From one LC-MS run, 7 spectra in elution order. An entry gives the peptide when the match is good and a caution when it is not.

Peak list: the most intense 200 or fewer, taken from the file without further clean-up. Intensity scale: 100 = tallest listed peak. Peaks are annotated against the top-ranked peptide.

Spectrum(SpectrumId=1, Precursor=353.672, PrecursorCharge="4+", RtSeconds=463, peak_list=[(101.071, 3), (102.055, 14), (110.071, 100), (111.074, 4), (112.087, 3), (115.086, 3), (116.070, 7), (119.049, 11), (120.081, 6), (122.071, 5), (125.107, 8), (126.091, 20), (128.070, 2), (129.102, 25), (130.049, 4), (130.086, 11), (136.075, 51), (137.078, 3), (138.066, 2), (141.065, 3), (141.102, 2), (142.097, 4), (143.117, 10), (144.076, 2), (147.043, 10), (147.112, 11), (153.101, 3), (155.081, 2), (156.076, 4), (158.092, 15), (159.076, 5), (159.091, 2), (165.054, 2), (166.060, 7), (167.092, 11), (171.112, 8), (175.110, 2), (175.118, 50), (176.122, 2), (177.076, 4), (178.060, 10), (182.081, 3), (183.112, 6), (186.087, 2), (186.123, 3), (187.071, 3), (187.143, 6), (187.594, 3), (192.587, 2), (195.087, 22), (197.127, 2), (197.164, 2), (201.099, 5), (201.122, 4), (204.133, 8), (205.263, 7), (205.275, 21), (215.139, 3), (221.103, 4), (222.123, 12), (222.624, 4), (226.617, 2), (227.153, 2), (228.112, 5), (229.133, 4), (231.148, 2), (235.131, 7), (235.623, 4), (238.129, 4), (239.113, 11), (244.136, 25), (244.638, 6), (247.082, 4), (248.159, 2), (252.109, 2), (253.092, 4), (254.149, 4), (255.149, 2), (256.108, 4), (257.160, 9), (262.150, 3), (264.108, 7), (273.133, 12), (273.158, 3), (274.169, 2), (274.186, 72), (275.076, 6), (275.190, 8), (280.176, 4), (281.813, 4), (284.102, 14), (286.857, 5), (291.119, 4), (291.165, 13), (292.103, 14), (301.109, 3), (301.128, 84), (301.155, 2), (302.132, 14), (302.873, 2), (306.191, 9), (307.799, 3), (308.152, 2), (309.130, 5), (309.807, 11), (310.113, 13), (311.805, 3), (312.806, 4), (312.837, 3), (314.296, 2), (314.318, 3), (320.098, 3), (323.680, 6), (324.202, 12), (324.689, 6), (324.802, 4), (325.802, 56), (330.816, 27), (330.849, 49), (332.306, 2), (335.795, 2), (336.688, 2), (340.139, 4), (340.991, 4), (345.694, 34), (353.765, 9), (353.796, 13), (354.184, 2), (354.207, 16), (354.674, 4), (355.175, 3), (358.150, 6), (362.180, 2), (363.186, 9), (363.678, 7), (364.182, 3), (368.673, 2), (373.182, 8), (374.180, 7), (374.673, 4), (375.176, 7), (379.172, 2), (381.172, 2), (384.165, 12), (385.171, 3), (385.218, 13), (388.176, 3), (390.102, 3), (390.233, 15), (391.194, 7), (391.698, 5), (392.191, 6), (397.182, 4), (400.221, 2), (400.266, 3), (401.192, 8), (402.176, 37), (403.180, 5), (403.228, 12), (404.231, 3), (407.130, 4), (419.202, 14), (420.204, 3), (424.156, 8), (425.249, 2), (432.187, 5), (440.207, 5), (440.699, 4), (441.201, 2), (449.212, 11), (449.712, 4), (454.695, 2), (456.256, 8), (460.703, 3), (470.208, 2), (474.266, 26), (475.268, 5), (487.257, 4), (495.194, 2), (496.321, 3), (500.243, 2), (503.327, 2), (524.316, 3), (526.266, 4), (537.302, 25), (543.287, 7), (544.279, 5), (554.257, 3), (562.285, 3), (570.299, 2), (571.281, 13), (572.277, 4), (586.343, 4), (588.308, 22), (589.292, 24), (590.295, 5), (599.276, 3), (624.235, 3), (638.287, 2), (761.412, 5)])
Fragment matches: y1 +R at 175.118; y2 +V at 274.186; y3 +E at 403.228; y4 +A at 474.266; y5 +N at 588.308; y6 2+ +H at 363.186; y8 2+ +N[Deamidated]G at 449.212; b2 +YH at 301.128; b3 +T at 402.176; y1-NH3 at 158.092; y2-NH3 at 257.160; y3-H2O at 385.218; y4-H2O at 456.256; y5-H2O at 570.299; y5-NH3 at 571.281; y8-H2O 2+ at 440.207; y8-NH3 2+ at 440.699; b3-H2O at 384.165; b3-H2O 2+ at 192.587; b8-H2O 2+ at 460.703; a2 at 273.133; a3 at 374.180; int GH-CO at 167.092; int NA at 186.087; int TI-CO at 187.143; int GH at 195.087; int TI-H2O at 197.127; int TI at 215.139; int HT-H2O at 221.103; int HT at 239.113; int HN at 252.109; int GHN at 309.130; int N[Deamidated]GH at 310.113; int N[Deamidated]GHN at 424.156; E immonium at 102.055; H immonium at 110.071; R-NH3 immonium at 112.087; Y immonium at 136.075; H immonium 13C at 111.074; Y immonium 13C at 137.078; y1 13C at 176.122; y2 13C at 275.190; b2 13C at 302.132; b3-H2O 13C at 385.171; b3 13C at 403.180; y3 13C at 404.231; y8-NH3 2+ 13C at 441.201; y8 2+ 13C at 449.712; y4 13C at 475.268
First choice: YHTIN[Deamidated]GHNAEVR
How sure: 0.60
Other possibilities: YHTINGHN[Deamidated]AEVR (prob. 0.35)
Too few site-determining ions to place the modification firmly.

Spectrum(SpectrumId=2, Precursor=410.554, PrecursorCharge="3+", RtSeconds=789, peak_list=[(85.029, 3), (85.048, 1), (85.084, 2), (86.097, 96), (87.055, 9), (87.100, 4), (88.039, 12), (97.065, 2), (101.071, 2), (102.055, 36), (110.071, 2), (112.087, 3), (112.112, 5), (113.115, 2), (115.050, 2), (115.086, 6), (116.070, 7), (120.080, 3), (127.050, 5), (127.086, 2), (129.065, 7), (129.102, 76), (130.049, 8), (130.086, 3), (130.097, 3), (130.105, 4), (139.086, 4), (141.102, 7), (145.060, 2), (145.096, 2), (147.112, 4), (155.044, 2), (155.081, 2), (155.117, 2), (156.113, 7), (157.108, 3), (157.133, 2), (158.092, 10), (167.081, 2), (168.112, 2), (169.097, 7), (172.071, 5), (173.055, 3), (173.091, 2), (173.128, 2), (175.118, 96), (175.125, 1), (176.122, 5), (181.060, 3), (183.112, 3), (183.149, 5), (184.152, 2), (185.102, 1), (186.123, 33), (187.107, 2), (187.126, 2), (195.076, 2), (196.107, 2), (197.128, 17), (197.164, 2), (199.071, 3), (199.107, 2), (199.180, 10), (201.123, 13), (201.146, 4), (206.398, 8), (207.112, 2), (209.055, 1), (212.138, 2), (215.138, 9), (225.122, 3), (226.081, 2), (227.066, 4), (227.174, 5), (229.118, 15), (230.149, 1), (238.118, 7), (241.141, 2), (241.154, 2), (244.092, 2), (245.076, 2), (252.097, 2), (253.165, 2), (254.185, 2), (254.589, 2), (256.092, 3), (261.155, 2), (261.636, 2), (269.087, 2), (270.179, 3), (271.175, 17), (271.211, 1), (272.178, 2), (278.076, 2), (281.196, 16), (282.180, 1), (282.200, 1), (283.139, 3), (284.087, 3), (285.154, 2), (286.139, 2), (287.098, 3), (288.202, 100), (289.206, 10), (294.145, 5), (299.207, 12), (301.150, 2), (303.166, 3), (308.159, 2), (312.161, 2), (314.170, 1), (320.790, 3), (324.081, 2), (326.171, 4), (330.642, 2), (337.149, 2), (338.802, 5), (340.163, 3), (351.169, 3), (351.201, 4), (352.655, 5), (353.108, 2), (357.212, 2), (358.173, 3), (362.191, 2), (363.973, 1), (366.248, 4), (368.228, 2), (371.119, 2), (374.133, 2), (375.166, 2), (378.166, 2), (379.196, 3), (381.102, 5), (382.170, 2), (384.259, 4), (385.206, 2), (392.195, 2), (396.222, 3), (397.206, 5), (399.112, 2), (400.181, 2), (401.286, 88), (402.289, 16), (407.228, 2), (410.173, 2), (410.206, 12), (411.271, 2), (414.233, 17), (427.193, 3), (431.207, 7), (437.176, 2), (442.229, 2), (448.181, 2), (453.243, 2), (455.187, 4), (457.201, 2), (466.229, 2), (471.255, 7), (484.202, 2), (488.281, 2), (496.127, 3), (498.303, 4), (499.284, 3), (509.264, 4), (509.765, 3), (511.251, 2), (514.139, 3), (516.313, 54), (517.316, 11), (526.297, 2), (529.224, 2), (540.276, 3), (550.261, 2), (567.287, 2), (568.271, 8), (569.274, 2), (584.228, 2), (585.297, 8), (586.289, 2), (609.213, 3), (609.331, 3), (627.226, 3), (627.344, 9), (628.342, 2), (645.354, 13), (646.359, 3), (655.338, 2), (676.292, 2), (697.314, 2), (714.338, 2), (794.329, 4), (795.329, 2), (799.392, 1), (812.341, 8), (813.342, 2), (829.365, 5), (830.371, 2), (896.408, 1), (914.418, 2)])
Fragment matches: y1 +R at 175.118; y2 +I at 288.202; y3 +L at 401.286; y3 2+ at 201.146; y4 +D at 516.313; y5 +Q[Deamidated] at 645.354; y8 2+ +DGN at 466.229; b2 +GK at 186.123; b3 +L at 299.207; b4 +D at 414.233; b5 +G at 471.255; b6 +N at 585.297; b7 +Q[Deamidated] at 714.338; b8 +D at 829.365; y1-H2O at 157.108; y1-NH3 at 158.092; y2-NH3 at 271.175; y3-NH3 at 384.259; y4-H2O at 498.303; y4-NH3 at 499.284; y5-H2O at 627.344; y7-NH3 at 799.392; y8-NH3 at 914.418; b2-H2O at 168.112; b2-NH3 at 169.097; b3-H2O at 281.196; b3-NH3 at 282.180; b3-H2O 2+ at 141.102; b4-H2O at 396.222; b4-NH3 at 397.206; b4-NH3 2+ at 199.107; b5-H2O at 453.243; b6-H2O at 567.287; b6-NH3 at 568.271; b7-NH3 at 697.314; b8-NH3 at 812.341; a3 at 271.211; int DG-CO at 145.060; int GN at 172.071; int DG at 173.055; int LI-CO at 199.180; int LD-CO at 201.123; int LI at 227.174; int LD at 229.118; int NQ[Deamidated] at 244.092; int Q[Deamidated]D at 245.076; int LDG at 286.139; int DGN at 287.098; int KLD at 357.212; int LDGN at 400.181; L/I immonium at 86.097; N immonium at 87.055; D immonium at 88.039; R-NH3 immonium at 112.087; L/I immonium 13C at 87.100; y1 13C at 176.122; b2 13C at 187.126; y2-NH3 13C at 272.178; b3-H2O 13C at 282.200; y2 13C at 289.206; y3 13C at 402.289; y4 13C at 517.316; b6-NH3 13C at 569.274; y5-H2O 13C at 628.342; y5 13C at 646.359; b8-NH3 13C at 813.342; b8 13C at 830.371
First choice: GKLDGNQ[Deamidated]DLIR
How sure: 0.98

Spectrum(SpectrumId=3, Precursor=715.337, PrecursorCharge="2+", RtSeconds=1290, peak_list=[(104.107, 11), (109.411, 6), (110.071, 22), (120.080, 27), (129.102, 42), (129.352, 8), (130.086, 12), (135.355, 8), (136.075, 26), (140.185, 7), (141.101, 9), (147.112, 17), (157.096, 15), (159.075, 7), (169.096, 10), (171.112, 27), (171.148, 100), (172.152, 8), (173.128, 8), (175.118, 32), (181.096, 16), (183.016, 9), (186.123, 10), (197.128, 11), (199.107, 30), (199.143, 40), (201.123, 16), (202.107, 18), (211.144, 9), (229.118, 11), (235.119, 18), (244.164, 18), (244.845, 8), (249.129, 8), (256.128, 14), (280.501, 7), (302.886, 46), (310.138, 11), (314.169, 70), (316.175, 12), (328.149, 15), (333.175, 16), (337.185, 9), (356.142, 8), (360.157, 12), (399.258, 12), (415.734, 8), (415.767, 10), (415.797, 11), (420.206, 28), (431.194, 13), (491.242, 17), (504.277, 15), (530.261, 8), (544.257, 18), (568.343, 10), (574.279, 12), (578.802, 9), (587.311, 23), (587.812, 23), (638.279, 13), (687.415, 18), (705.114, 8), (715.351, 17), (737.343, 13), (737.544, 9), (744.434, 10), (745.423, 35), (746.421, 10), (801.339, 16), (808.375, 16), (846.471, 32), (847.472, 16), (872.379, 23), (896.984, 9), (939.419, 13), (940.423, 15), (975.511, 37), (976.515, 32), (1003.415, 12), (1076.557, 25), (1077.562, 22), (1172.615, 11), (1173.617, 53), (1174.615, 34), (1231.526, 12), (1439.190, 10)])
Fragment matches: y2 +K[Carbamidomethyl]E at 333.175; y3 +S at 420.206; y4 +A at 491.242; y5 +M[Oxidation] at 638.279; y6 +Y at 801.339; y7 +A at 872.379; y8 +M at 1003.415; y10 +DL at 1231.526; b2 +VV at 199.143; b3 +D at 314.169; b8 at 939.419; y5-CH4SO at 574.279; y6-CH4SO at 737.343; y7-CH4SO at 808.375; a2 at 171.148; int DLM at 360.157; int DLMA at 431.194; Y immonium at 136.075; a2 13C at 172.152; b8 13C at 940.423
First choice: VVDLMAYM[Oxidation]ASK[Carbamidomethyl]E
How sure: 0.75
Other possibilities: another sequence or form (prob. 0.25)

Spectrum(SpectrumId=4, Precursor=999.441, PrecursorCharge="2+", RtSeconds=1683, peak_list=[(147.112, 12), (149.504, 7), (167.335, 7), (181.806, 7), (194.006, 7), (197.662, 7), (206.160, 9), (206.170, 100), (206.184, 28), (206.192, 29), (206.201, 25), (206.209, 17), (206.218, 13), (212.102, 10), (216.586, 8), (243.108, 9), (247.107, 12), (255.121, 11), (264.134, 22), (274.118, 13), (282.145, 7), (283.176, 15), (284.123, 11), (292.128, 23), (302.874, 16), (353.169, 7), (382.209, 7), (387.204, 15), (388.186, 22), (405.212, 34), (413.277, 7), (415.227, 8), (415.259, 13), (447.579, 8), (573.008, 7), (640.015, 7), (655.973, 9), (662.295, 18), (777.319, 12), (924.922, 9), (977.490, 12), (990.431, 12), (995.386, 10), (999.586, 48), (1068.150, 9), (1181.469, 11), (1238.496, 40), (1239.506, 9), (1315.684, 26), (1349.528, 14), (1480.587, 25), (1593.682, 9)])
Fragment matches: y1 +K at 147.112; y5 at 662.295; y6 +D at 777.319; y7 +W[Dioxidation] at 995.386; y8 +W at 1181.469; y9 +G at 1238.496; y11 +NQ at 1480.587; y12 +L at 1593.682; b2 +QY at 292.128; b3 +L at 405.212; y10-NH3 at 1349.528; b2-H2O at 274.118; b3-H2O at 387.204; b3-NH3 at 388.186; a2 at 264.134; prec-H2O 2+ at 990.431; y9 13C at 1239.506
First choice: QYLLNQGWW[Dioxidation]DEEQEK
How sure: 0.85
Other possibilities: another sequence or form (prob. 0.15)

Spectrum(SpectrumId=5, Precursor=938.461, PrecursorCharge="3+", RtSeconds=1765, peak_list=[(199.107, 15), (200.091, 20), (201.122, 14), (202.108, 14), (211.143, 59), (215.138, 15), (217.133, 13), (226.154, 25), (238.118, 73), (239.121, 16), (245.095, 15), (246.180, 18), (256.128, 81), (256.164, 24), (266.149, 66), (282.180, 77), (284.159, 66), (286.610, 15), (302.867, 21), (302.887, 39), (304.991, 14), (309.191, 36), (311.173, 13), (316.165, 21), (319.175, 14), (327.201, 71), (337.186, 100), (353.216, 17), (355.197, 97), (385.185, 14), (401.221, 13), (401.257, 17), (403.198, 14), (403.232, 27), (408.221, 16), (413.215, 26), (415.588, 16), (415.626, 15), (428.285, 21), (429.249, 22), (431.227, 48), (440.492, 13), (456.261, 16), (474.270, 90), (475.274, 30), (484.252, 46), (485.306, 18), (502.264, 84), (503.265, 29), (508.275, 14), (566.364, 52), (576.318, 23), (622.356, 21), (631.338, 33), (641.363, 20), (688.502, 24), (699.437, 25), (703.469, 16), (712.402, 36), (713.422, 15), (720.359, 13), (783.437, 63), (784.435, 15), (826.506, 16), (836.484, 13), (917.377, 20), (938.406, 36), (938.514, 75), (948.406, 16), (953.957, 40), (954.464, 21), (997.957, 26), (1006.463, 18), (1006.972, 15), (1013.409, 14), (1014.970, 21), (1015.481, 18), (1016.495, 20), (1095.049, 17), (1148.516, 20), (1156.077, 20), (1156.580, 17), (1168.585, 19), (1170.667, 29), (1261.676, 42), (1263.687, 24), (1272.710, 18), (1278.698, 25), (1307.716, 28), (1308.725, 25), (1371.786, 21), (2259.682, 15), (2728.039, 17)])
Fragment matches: y4 at 474.270; y19 2+ at 1156.077; b2 +TP at 199.107; b3 +G at 256.128; b4 +V at 355.197; b8 at 917.377; y4-H2O at 456.261; b3-H2O at 238.118; b4-H2O at 337.186; a4 at 327.201; b3-H2O 13C at 239.121; y4 13C at 475.274; y19 2+ 13C at 1156.580
First choice: TPGVM[Oxidation]DHYLVMHQLRC[Carbamidomethyl]N[Deamidated]GVLEGIR with an M+1 precursor
How sure: 0.50
Other possibilities: TPGVM[Oxidation]DHYLVMHQ[Deamidated]LRC[Carbamidomethyl]NGVLEGIR with an M+1 precursor (prob. 0.05); another sequence or form (prob. 0.45)

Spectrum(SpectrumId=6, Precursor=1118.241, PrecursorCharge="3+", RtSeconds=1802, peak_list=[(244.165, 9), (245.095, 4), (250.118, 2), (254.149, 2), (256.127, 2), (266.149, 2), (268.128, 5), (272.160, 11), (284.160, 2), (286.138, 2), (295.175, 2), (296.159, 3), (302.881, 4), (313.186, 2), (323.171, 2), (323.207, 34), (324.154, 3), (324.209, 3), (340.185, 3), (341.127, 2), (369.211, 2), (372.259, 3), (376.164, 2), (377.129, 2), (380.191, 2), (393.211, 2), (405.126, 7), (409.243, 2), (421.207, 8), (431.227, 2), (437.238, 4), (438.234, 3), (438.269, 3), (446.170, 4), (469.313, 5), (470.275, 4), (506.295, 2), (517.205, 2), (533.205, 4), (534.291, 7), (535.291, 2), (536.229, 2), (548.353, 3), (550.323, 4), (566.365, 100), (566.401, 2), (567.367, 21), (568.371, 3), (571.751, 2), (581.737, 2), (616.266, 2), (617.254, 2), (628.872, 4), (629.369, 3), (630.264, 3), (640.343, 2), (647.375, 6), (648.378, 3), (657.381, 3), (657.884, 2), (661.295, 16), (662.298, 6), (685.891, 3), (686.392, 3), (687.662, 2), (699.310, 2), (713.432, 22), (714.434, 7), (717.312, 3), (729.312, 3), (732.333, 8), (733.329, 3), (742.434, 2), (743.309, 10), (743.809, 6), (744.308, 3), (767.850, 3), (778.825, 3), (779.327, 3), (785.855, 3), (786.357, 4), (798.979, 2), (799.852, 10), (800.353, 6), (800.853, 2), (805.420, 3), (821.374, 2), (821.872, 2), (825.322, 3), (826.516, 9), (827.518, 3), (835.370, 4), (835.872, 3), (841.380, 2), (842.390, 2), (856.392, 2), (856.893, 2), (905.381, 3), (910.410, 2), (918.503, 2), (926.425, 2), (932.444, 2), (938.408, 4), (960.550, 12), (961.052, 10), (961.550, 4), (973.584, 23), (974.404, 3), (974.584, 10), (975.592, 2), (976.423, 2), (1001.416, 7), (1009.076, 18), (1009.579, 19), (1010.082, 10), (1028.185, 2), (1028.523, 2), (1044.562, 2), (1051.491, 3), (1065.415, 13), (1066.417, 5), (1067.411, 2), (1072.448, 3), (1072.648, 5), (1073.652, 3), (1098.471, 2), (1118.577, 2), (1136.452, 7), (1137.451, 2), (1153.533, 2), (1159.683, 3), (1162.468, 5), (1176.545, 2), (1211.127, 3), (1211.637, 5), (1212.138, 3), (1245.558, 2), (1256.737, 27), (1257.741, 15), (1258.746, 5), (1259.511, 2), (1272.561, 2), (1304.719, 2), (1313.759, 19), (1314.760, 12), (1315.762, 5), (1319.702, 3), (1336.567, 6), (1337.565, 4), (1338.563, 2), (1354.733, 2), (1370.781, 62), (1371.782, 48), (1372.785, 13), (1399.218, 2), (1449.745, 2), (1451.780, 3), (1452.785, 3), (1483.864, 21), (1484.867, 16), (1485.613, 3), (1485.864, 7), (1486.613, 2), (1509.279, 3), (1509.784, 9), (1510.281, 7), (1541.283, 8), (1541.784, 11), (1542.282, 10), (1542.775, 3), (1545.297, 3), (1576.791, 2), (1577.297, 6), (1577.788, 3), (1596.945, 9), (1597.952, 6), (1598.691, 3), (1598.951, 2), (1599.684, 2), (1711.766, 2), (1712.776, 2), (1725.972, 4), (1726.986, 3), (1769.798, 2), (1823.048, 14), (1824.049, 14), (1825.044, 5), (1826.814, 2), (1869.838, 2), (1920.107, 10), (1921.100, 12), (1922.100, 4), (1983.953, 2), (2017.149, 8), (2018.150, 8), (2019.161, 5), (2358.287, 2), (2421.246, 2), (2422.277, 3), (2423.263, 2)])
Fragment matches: y2 +PK at 244.165; y3 +K at 372.259; y4 +P at 469.313; y5 +P at 566.365; y6 +F at 713.432; y7 +L at 826.516; y8 +F at 973.584; y9 +V at 1072.648; y10 +S at 1159.683; y11 +P at 1256.737; y11 2+ at 628.872; y12 +G at 1313.759; y12 2+ at 657.381; y13 +G at 1370.781; y13 2+ at 685.891; y14 +L at 1483.864; y14 2+ at 742.434; y15 +L at 1596.945; y15 2+ at 798.979; y17 +PE at 1823.048; b17 at 1869.838; b6-NH3 2+ at 324.154; b8-NH3 2+ at 421.207; b17-H2O 2+ at 926.425; int PAP at 266.149; int PSV at 284.160; int PPK at 323.207; int PEL at 340.185; int PSVF at 431.227; int FPPK at 470.275; int PPK 13C at 324.209; y5 13C at 567.367; y5 13C2 at 568.371; y11 2+ 13C at 629.369; y12 2+ 13C at 657.884; y13 2+ 13C at 686.392; y6 13C at 714.434; y7 13C at 827.518; y8 13C at 974.584; y8 13C2 at 975.592; y9 13C at 1073.652; y11 13C at 1257.741; y11 13C2 at 1258.746; y12 13C at 1314.760; y12 13C2 at 1315.762; y13 13C at 1371.782; y13 13C2 at 1372.785; y14 13C at 1484.867; y14 13C2 at 1485.864; y15 13C at 1597.952; y15 13C2 at 1598.951; y17 13C at 1824.049; y17 13C2 at 1825.044
First choice: VESKYGPPC[Carbamidomethyl]PSC[Carbamidomethyl]PAPELLGGPSVFLFPPKPK
How sure: 0.70
Other possibilities: VESKYGPPC[Carbamidomethyl]PSC[Carbamidomethyl]APPELLGGPSVFLFPPKPK (prob. 0.05); another sequence or form (prob. 0.25)
The order of two neighbouring residues is in doubt.

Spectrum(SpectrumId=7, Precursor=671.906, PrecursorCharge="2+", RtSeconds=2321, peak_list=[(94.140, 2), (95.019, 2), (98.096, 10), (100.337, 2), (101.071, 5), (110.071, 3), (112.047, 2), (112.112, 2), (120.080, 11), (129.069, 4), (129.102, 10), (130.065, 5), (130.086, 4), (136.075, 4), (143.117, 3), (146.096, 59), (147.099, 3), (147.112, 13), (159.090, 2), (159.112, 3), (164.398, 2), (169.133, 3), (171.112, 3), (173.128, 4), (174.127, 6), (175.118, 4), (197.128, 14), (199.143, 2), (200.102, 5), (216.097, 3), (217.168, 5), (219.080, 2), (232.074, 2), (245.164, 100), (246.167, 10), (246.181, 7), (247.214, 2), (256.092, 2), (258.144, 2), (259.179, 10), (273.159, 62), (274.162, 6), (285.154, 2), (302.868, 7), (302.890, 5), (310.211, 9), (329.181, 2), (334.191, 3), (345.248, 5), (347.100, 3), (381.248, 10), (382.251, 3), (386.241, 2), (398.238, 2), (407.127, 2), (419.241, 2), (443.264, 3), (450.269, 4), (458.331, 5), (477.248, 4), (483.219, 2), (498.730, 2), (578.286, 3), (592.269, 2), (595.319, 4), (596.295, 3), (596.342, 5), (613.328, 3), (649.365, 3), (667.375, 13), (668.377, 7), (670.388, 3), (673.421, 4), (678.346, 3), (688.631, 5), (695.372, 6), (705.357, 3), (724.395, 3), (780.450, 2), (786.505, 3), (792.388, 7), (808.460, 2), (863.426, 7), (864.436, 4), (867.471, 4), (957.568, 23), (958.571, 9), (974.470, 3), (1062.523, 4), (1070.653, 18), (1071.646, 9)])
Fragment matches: y1 +K at 147.112; y2 +V at 246.181; y3 +V at 345.248; y4 +L at 458.331; y7 +LNT at 786.505; y9 +GN at 957.568; y10 +I at 1070.653; b2 +[Delta:H(2)C(2)]-VF at 273.159; b3 +I at 386.241; b4 +G at 443.264; y1-H2O at 129.102; y1-NH3 at 130.086; b8-H2O at 867.471; a1 at 98.096; a2 at 245.164; int IG-CO at 143.117; int IG at 171.112; int VV at 199.143; int NT at 216.097; int IGN at 285.154; int LNT at 329.181; int IGNL at 398.238; F immonium at 120.080; a2 13C at 246.167; b2 13C at 274.162; y9 13C at 958.571
First choice: [Delta:H(2)C(2)]-VFIGNLNTLVVK
How sure: 0.85
Other possibilities: another sequence or form (prob. 0.15)

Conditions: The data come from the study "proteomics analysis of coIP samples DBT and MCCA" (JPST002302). The sample comes from Mus musculus. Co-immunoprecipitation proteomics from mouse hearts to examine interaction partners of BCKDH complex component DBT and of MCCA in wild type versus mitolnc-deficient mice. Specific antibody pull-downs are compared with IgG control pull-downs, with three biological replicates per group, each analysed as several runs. Conditions of this sample: treatment: anti-DBT antibody pull-down. Protease used: trypsin. MS2 spectra: HCD, acquired on Q Exactive.